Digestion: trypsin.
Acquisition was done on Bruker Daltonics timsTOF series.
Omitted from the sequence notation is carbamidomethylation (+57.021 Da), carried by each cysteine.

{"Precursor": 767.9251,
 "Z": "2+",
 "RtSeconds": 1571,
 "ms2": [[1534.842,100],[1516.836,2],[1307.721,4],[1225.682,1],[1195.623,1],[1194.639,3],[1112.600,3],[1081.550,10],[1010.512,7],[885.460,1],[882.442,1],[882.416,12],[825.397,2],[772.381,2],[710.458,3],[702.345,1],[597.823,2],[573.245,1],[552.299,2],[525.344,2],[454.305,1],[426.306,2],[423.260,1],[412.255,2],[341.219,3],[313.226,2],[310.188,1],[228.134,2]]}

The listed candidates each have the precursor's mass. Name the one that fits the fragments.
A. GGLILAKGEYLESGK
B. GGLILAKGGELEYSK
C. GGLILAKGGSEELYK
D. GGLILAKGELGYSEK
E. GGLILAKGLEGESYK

Answer C: GGLILAKGGSEELYK. Matching the b and y ions to the spectrum gives 12 for A, 12 for B, 16 for C, 12 for D and 13 for E.

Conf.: secure
Labelled peaks: 423.26 y3 +LYK, 552.30 y4 +E, 825.40 y7 +GSE, 882.42 y8 +G, 1010.51 y9 +K, 1081.55 y10 +A, 1194.64 y11 +L, 597.82 y11(2+), 1307.72 y12 +I, 228.13 b3 +GGL, 341.22 b4 +I, 454.31 b5 +L, 525.34 b6 +A, 710.46 b8 +KG, 1112.60 b12, 1225.68 b13 +L, 313.23 a4, 426.31 a5, 1534.84 precursor